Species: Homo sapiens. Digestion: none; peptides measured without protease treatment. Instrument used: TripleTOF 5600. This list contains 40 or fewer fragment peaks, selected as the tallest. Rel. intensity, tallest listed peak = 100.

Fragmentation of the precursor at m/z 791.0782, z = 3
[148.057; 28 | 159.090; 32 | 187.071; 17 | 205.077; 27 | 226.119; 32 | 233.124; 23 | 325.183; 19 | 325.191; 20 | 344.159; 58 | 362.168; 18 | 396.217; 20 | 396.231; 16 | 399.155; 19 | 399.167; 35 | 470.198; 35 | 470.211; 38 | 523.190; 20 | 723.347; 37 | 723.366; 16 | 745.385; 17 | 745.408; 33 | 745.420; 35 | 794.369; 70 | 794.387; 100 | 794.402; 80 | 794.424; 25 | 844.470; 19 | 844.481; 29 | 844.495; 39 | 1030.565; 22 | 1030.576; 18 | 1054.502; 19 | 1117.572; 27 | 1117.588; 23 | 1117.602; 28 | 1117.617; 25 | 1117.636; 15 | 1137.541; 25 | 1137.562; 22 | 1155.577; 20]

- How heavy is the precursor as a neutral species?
  2370.213 Da, from (m/z − 1.00728) × 3.

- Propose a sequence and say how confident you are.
  APWDPQVPYTVSWVKLLEGGE, probability 99%

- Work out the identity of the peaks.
  148.06	y1
159.09	immonium W
187.07	y2-18
205.08	y2
325.19	internal-PQV
344.16	internal-PYT-18
362.17	internal-PYT
399.17	internal-PWD
470.20	b4
723.35	internal-PWDPQV
745.41	y7
794.39	b7
844.48	y8
1030.57	y9
1054.50	b9
1117.59	y10
1137.54	b10-18
1155.58	b10

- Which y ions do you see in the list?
  y1, y2, y7, y8, y9 and y10.

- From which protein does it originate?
  CD83 antigen (CD83, Q01151), residues 37 to 57.